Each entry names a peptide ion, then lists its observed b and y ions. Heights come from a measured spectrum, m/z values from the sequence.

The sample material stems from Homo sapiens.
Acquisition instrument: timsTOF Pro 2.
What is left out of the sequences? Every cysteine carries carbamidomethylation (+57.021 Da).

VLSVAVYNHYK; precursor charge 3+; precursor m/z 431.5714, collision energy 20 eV
310.176/87.8 (y2)
412.208/100.0 (y6^2)
447.727/73.5 (y7^2)
497.261/95.2 (y8^2)
540.777/87.3 (y9^2)
561.278/53.4 (y4)
597.319/79.9 (y10^2)
724.341/58.7 (y5)
823.410/56.6 (y6)
846.472/84.7 (b8)
894.447/25.9 (y7)
993.515/64.6 (y8)

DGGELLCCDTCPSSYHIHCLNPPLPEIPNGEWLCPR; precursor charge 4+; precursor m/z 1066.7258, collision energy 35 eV
359.120/39.4 (b4)
432.202/9.3 (y3)
545.286/28.1 (y4)
564.766/100.0 (y9^2)
585.288/24.8 (b6)
734.356/35.4 (y12^2)
745.319/22.5 (b7)
860.408/17.2 (y6)
905.349/23.2 (b8)
917.430/25.2 (y7)
1031.473/17.2 (y8)
1128.526/28.8 (y9)
1399.095/44.7 (b24^2)
1467.705/42.0 (y12)
1568.685/25.8 (b27^2)
1674.233/32.8 (b29^2)

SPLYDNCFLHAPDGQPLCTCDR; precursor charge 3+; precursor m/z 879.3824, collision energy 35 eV
461.199/83.4 (y7^2)
461.239/83.4 (b4)
551.224/32.4 (y4)
576.266/66.9 (b5)
690.309/52.3 (b6)
711.255/21.2 (y5)
763.827/79.5 (y13^2)
765.838/78.8 (b13^2)
824.339/64.3 (y6)
850.340/86.8 (b7)
858.378/97.4 (b15^2)
921.392/37.7 (y7)
1088.454/43.7 (y18^2)
1106.472/86.8 (y9)
1169.986/100.0 (y19^2)
1226.528/43.7 (y20^2)
1389.589/25.8 (y12)
1526.647/31.1 (y13)

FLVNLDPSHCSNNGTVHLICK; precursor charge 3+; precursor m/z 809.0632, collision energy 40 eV
261.160/62.7 (b2)
307.143/39.2 (y2)
360.228/49.8 (b3)
420.228/60.4 (y3)
474.271/28.6 (b4)
533.312/47.5 (y4)
587.355/65.0 (b5)
670.370/44.2 (y5)
701.832/52.5 (y12^2)
702.382/44.7 (b6)
749.841/84.8 (b13^2)
769.439/26.3 (y6)
770.361/4.1 (y13^2)
813.877/56.2 (y14^2)
828.875/43.8 (b15^2)
862.404/52.5 (y15^2)
870.487/24.9 (y7)
919.917/59.0 (y16^2)
927.508/59.0 (y8)
976.459/48.9 (y17^2)
1033.481/100.0 (y18^2)
1041.551/21.7 (y9)
1083.015/58.1 (y19^2)
1140.038/49.3 (b20^2)
1242.626/23.0 (y11)

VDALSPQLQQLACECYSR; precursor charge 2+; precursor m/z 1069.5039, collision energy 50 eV
262.151/82.7 (y2)
286.140/67.3 (b3)
425.214/43.6 (y3)
486.256/100.0 (b5)
583.309/42.9 (b6)
585.245/43.6 (y4)
711.367/77.6 (b7)
714.288/53.9 (y5)
824.451/92.3 (b8)
874.318/59.0 (y6)
945.355/37.2 (y7)
1058.439/36.5 (y8)
1080.568/37.2 (b10)
1186.498/37.2 (y9)
1193.652/58.3 (b11)
1314.557/26.3 (y10)
1652.752/52.6 (y13)

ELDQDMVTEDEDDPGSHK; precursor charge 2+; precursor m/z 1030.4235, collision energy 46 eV
486.219/55.2 (b4)
525.278/100.0 (y5)
601.246/47.1 (b5)
640.305/52.9 (y6)
732.287/53.4 (b6)
831.355/21.5 (b7)
999.401/37.2 (y9)
1061.446/35.4 (b9)
1128.444/36.3 (y10)
1229.492/43.5 (y11)
1328.560/28.7 (y12)
1535.569/53.8 (b13)
1574.628/13.9 (y14)

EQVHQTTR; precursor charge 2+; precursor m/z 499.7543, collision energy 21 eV
494.236/49.8 (b4)
505.273/100.0 (y4)
642.332/96.5 (y5)
723.342/51.8 (b6)
741.400/41.2 (y6)
824.390/56.3 (b7)

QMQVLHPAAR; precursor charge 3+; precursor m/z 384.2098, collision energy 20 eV
207.627/29.2 (y4^2)
260.106/20.7 (b2)
332.698/30.4 (y6^2)
369.192/23.9 (b6^2)
382.232/30.0 (y7^2)
414.246/100.0 (y4)
446.262/26.0 (y8^2)
487.233/17.6 (b4)
511.782/20.7 (y9^2)
551.305/28.2 (y5)
600.317/23.6 (b5)
664.389/19.6 (y6)
737.376/14.7 (b6)
763.457/9.3 (y7)

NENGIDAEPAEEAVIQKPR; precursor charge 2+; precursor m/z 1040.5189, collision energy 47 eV
528.325/55.7 (y4)
641.409/89.9 (y5)
643.268/62.0 (b6)
714.305/77.2 (b7)
843.348/100.0 (b8)
940.557/39.2 (y8)
1237.690/27.9 (y11)
1552.797/54.4 (y14)

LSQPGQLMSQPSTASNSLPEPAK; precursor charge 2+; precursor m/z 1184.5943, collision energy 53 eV
541.298/100.0 (y5)
611.315/46.0 (b6)
654.382/68.6 (y6)
855.439/35.8 (b8)
855.457/42.3 (y8)
942.471/67.1 (b9)